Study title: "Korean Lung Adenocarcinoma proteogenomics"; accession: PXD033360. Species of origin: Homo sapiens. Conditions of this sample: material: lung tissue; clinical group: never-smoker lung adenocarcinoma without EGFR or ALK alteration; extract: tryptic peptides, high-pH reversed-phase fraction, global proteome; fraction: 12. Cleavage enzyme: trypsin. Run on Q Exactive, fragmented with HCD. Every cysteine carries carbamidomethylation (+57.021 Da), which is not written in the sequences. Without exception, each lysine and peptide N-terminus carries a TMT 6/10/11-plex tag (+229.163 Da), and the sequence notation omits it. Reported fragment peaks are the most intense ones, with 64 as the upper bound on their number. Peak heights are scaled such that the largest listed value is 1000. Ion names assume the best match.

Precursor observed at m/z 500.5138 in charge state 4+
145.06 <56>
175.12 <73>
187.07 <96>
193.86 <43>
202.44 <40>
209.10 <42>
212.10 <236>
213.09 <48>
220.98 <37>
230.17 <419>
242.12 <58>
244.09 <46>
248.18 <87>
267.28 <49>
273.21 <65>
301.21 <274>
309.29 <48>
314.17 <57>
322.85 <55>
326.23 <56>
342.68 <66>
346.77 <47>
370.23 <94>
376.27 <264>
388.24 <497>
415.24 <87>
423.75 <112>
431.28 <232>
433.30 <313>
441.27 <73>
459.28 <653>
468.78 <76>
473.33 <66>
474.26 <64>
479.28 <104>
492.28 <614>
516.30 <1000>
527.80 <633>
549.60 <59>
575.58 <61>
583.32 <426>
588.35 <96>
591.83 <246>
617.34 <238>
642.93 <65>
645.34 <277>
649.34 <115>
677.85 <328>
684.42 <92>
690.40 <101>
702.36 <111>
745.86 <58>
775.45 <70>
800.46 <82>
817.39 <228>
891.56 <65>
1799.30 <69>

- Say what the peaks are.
  b4 516.30 | b3 459.28 | y7^2+ 527.80 | y6^2+ 492.28 | b2 388.24 | y8-17^2+ 583.32 | cleaved tag 230.17 | y10^2+ 677.85 | y2 433.30 | b5 645.34 | b1 301.21 | y1 376.27 | y8^2+ 591.83 | a5 617.34 | a3 431.28 | b7 817.39 | y9^2+ 649.34 | y5^2+ 423.75 | b6 702.36 | y4 690.40 | int. GE 187.07 | b2-18 370.23 | y5-17^2+ 415.24 | b3-18 441.27 | a1 273.21 | int. DQ 244.09 | int. AH 209.10

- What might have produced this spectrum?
  ASAGEGDQAHREQGK
Certainty: almost certain

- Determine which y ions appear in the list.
  y1, y2, y4, y5, y6, y7, y8, y9 and y10.